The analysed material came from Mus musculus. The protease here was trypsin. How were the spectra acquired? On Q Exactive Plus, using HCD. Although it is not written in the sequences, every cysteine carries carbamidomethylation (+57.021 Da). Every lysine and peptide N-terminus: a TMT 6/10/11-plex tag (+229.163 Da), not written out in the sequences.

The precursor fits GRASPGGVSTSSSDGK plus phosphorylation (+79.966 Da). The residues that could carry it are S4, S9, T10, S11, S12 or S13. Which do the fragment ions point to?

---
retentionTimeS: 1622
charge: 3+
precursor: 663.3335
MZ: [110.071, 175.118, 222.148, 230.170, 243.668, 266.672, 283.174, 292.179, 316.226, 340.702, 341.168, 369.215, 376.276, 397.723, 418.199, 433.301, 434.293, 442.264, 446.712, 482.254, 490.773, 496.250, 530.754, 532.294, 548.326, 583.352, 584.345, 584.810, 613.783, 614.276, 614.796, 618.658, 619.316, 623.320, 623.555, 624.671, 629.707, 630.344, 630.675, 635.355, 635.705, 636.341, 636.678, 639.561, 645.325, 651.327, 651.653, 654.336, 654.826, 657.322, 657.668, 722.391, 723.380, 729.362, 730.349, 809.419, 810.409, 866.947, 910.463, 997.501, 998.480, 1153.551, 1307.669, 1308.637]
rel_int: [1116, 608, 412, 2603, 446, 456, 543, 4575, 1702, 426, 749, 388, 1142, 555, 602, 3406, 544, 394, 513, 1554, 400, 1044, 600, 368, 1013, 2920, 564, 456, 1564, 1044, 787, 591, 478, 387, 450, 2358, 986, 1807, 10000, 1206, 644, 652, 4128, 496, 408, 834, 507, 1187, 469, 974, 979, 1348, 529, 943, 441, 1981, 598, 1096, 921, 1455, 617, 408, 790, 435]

S4, not S9, is consistent with b8 2+ at 496.250, y12 2+ at 654.336 and y8 at 997.501. Looking at b8 2+ at 496.250, y12 2+ at 654.336 and y8 at 997.501, the match is with S4, not with T10. Agreement with y12 2+ at 654.336, y6 at 809.419 and y8 at 997.501 is found for S4 but not for S11. S4 is the site: GRAS[Phospho]PGGVSTSSSDGK.

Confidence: 0.99
Identified fragments:
- 630.675: precursor-H3PO4 3+
- 292.179: b4-H3PO4 2+
- 433.301: y2
- 583.352: b4-H3PO4
- 230.170: cleaved tag
- 809.419: y6
- 997.501: y8
- 722.391: y5
- 635.355: y4
- 654.336: y12 2+
- 376.276: y1
- 496.250: b8 2+
- 548.326: y3
- 657.668: precursor-NH3 3+
- 657.322: precursor-H2O 3+
- 729.362: b14-H3PO4 2+
- 910.463: y7
- 1307.669: y12
- 341.168: b4 2+
- 418.199: b6 2+
- 530.754: b9-H2O 2+
- 397.723: b7-H3PO4 2+
- 446.712: b7 2+
- 584.810: b11-H3PO4 2+
- 340.702: b5-H3PO4 2+
- 222.148: b2 2+
- 645.325: y12-H2O 2+
- 490.773: b9-H3PO4 2+
- 369.215: b6-H3PO4 2+